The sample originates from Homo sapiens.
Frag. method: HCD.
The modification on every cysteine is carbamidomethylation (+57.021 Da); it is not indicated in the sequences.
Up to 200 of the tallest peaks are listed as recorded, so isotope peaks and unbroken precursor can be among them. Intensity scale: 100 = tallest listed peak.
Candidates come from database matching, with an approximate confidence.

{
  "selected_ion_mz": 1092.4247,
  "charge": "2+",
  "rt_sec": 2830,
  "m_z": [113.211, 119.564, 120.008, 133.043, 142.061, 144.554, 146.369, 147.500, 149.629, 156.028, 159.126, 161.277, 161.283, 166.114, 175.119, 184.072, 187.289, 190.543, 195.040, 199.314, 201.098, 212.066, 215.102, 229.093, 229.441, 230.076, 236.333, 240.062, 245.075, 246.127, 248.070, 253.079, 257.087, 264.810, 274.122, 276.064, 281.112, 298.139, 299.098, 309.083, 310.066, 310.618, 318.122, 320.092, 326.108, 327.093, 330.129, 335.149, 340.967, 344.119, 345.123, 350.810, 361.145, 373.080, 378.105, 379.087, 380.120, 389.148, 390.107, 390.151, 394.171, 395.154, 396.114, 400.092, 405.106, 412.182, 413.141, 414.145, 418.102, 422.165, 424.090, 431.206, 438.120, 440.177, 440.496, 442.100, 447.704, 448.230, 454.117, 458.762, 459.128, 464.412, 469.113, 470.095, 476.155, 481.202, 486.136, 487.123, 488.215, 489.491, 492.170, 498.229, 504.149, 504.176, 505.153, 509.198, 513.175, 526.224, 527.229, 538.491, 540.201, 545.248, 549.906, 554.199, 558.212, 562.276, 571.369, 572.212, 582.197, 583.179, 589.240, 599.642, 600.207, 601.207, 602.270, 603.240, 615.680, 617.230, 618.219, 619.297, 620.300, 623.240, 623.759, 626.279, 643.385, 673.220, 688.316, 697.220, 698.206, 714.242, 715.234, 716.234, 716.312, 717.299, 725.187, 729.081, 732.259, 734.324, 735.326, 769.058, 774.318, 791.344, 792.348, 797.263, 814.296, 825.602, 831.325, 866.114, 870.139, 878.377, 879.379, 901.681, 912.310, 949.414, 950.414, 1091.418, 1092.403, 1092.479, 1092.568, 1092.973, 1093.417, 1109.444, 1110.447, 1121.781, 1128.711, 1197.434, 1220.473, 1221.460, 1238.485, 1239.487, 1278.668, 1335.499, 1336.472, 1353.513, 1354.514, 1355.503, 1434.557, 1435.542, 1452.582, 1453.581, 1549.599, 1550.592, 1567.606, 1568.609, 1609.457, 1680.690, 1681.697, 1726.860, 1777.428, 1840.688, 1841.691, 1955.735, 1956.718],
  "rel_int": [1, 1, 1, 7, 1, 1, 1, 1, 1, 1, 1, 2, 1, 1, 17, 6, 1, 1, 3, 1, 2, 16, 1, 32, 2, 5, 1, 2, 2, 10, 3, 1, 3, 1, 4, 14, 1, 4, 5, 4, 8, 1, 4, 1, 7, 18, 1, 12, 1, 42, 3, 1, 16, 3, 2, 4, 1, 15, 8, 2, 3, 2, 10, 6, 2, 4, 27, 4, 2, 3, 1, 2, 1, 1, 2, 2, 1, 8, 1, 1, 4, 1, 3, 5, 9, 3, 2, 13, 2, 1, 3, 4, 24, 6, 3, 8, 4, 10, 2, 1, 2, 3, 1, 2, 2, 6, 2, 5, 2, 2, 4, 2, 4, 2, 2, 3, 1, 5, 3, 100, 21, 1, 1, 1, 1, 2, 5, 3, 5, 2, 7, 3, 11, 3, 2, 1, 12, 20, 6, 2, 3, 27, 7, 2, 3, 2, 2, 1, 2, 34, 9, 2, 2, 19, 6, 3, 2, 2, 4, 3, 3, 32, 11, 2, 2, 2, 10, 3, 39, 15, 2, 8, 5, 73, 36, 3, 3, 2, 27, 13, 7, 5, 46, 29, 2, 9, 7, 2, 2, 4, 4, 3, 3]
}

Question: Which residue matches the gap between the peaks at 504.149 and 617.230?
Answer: A residue mass of 113.084, that of leucine or isoleucine (L/I), matches the observed gap of 113.081.

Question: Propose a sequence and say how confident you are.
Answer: NNDCIDVDECASGN[Deamidated]GNLCR [99%]

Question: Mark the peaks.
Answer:
133.043	C(cam) immonium
175.119	y1
201.098	a2
212.066	b2-NH3
215.102	int. DV
229.093	b2
230.076	int. ND
245.075	int. DE
246.127	int. CI-CO
248.070	int. DC-CO
274.122	int. CI
276.064	int. DC
318.122	y2-NH3
326.108	b3-H2O
327.093	b3-NH3
330.129	int. DVD
335.149	y2
344.119	b3
345.123	b3 iso1
389.148	int. DCI
390.107	int. NDC
390.151	int. DCI iso1
405.106	int. DEC
431.206	y3-NH3
448.230	y3
476.155	a4
486.136	b4-H2O
487.123	b4-NH3
488.215	int. CIDV
504.149	b4
504.176	int. DCID
505.153	b4 iso1
545.248	y4-NH3
562.276	y4
589.240	a5
600.207	b5-NH3
601.207	b5-NH3 iso1
602.270	y5-NH3
617.230	b5
619.297	y5
620.300	y5 iso1
715.234	b6-NH3
716.234	b6-NH3 iso1
717.299	y6-NH3
732.259	b6
734.324	y6
735.326	y6 iso1
774.318	y7-NH3
791.344	y7
792.348	y7 iso1
814.296	b7-NH3
831.325	b7
878.377	y8
879.379	y8 iso1
949.414	y9
950.414	y9 iso1
1109.444	y10
1110.447	y10 iso1
1220.473	y11-H2O
1221.460	y11-NH3
1238.485	y11
1239.487	y11 iso1
1335.499	y12-H2O
1353.513	y12
1354.514	y12 iso1
1434.557	y13-H2O
1435.542	y13-NH3
1452.582	y13
1453.581	y13 iso1
1549.599	y14-H2O
1550.592	y14-H2O iso1
1567.606	y14
1568.609	y14 iso1
1680.690	y15
1681.697	y15 iso1
1955.735	y17

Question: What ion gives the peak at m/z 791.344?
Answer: m/z 791.344 corresponds to y7, i.e. the last 7 residues (GNGNLCR), charge 1+.